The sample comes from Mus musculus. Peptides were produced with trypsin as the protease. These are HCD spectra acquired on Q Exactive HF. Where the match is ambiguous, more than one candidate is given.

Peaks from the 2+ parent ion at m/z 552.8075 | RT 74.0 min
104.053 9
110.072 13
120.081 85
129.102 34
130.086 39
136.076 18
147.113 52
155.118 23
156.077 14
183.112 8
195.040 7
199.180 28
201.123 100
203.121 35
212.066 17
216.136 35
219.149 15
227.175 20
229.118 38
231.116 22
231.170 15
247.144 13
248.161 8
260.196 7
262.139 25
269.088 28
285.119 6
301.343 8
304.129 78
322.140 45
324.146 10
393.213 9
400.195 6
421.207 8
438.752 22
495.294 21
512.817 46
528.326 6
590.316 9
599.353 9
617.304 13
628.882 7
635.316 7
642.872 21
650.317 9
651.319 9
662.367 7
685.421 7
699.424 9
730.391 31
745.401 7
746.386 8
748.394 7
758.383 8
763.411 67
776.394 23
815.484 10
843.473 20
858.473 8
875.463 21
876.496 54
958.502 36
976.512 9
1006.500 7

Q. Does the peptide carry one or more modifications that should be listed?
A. No modifications to list.

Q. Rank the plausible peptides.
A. DLITRMLDK
ID confidence: high, 99%

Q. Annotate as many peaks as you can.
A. M immonium 104.05; y1-H2O 129.10; y1-NH3 130.09; y1 147.11; a2 201.12; b2 229.12; y2 262.14; y7^2 438.75; y8^2 495.29; b5 599.35; y5 662.37; b6 730.39; y6-H2O 745.40; y6-NH3 746.39; y6 763.41; a7 815.48; b7 843.47; y7 876.50; b8 958.50

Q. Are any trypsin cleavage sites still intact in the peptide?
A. The sequence shows 1: after R5.

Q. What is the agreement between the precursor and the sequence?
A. Error -0.4 ppm vs. calculated m/z 552.8077.

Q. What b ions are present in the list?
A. b2, b5, b6, b7 and b8.

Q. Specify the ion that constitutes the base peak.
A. The ion at m/z 201.123 is a2, corresponding to the first 2 residues (DL), charge 1+, minus CO.